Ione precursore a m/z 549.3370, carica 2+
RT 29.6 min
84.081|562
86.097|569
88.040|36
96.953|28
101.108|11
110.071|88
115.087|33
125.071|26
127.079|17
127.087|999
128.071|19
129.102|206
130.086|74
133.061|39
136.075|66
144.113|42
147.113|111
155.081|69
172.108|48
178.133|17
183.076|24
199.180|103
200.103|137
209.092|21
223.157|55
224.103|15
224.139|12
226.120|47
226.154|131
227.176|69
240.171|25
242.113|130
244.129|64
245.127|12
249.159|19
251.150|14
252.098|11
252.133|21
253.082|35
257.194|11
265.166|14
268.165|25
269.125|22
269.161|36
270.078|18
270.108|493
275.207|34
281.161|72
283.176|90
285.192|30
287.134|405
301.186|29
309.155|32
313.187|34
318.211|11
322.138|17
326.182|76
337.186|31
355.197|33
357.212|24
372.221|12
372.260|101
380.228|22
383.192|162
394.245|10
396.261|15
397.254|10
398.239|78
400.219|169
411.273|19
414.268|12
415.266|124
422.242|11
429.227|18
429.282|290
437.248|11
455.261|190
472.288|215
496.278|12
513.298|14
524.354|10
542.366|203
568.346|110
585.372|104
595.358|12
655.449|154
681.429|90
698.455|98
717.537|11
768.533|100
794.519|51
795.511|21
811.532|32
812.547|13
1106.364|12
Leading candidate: (+43.01)-AATLLLSPLR [0.35]; alternatively QSAIPIVNKK [0.05]; alternatively something unlisted [0.60]
Measured neutral mass: 1096.659 Da
Fragment assignments under the best match: 86.097 imm. L/I, 269.125 b3-H2O, 287.134 b3, 372.221 a4, 400.219 b4, 455.261 y4-NH3, 472.288 y4, 513.298 b5, 568.346 y5-NH3, 585.372 y5, 681.429 y6-NH3, 698.455 y6, 794.519 y7-NH3, 811.532 y7

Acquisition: Peptides were generated by digestion with trypsin. Peptides were fragmented with HCD.